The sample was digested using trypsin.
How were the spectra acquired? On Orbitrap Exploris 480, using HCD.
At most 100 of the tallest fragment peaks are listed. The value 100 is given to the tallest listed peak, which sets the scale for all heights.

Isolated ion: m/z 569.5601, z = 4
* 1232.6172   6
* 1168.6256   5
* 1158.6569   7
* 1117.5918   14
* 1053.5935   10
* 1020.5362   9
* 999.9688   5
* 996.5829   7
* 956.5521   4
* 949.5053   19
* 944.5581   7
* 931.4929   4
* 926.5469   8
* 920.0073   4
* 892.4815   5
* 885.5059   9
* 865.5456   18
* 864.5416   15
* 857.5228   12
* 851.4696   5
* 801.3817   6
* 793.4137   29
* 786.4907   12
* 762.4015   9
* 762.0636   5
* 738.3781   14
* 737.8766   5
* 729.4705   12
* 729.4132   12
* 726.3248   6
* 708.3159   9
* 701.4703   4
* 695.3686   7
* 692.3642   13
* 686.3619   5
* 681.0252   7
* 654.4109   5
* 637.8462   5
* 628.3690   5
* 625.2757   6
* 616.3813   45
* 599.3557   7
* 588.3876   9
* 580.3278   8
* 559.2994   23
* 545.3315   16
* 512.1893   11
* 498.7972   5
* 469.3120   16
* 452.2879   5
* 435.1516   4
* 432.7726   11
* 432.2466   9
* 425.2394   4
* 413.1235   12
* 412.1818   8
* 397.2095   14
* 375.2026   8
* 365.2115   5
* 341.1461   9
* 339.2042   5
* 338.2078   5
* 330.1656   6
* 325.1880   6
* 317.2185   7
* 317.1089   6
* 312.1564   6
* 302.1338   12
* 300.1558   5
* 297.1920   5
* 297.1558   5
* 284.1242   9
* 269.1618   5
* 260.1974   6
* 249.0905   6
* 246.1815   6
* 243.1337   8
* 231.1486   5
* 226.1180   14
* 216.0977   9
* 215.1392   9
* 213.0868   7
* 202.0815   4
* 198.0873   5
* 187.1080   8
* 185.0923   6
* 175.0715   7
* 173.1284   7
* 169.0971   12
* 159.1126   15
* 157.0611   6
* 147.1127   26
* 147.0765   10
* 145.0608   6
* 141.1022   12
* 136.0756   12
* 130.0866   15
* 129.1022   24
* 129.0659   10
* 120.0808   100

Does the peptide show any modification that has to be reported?
Yes. Modification list: oxidation on M17.

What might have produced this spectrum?
KLNLFIGASVDPAGVTM[Oxidation]IDAVK (confidence 90%)

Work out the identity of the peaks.
immonium F 120.08 | internal GA 129.07 | y1-H2O 129.10 | y1-NH3 130.09 | internal PA-CO 141.10 | y1 147.11 | y3(2+) 159.11 | internal PA 169.10 | internal DP-CO 185.09 | internal SV 187.11 | internal GAS-H2O 198.09 | internal DP 213.09 | internal GAS 216.10 | internal PAG 226.12 | y2 246.18 | internal TM[Oxidation] 249.09 | internal DPA 284.12 | internal IDA 300.16 | internal SVD 302.13 | internal VDP 312.16 | y3 317.22 | internal PAGV 325.19 | b3-NH3 339.20 | internal DPAG 341.15 | y7-CH4SO(2+) 365.21 | internal NLF 375.20 | y7(2+) 397.21 | y4 432.25 | b4-NH3 452.29 | b4 469.31 | y5 545.33 | y11(2+) 559.30 | a5 588.39 | b5-NH3 599.36 | b5 616.38 | y6-CH4SO 628.37 | y6 692.36 | a6 701.47 | y7-CH4SO 729.41 | b6 729.47 | b7 786.49 | y7 793.41 | b8 857.52 | y9-CH4SO 885.51 | y8 892.48 | b9-H2O 926.55 | y9-H2O 931.49 | b9 944.56 | y9 949.51 | y10 1020.54 | y11-CH4SO 1053.59 | y11 1117.59 | b11 1158.66 | y12-CH4SO 1168.63 | y12 1232.62

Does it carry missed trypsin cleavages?
1, on the C-terminal side of K1.

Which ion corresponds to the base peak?
For m/z 120.0808, the assignment is immonium F: the immonium ion of phenylalanine.